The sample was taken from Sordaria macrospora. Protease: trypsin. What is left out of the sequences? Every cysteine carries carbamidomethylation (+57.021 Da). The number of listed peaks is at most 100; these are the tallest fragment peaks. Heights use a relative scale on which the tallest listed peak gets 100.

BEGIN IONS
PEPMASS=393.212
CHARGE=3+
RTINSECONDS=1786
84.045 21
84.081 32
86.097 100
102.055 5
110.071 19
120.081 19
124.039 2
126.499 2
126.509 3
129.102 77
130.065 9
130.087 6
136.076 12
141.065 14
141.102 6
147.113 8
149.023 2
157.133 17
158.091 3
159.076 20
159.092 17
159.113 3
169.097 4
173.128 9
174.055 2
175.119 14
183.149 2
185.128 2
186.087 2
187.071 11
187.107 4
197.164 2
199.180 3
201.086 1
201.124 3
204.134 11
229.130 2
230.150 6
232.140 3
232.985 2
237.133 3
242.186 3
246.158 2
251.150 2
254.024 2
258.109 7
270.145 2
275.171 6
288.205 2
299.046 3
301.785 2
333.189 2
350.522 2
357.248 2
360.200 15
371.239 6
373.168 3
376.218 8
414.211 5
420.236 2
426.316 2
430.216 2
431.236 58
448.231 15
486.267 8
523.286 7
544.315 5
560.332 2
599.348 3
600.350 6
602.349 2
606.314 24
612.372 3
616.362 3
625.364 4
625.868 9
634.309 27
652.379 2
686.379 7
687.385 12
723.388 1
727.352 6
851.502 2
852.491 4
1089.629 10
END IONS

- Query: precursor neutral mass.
  From (m/z − 1.00728) × 3 we get 1176.614 Da.

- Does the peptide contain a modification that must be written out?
  None.

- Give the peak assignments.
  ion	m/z
y1 +R	175.119
y2 +A	246.158
y3 +N	360.200
y4 +A	431.236
y5 +I	544.315
b4	448.231
b5 +W	634.309
y1-NH3	158.091
y2-NH3	229.130
y4-NH3	414.211
b4-H2O	430.216
a4	420.236
a5	606.314
imm(L/I)	86.097
imm(F)	120.081
imm(W)	159.092

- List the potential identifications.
  RFGSWIANAR - 0.99
Probable co-eluting peptide: VSIDVPR, charge 2, m/z 393.23; its peaks: b2 187.107, y3 371.239, y4 486.267, y5 599.348, y6 686.379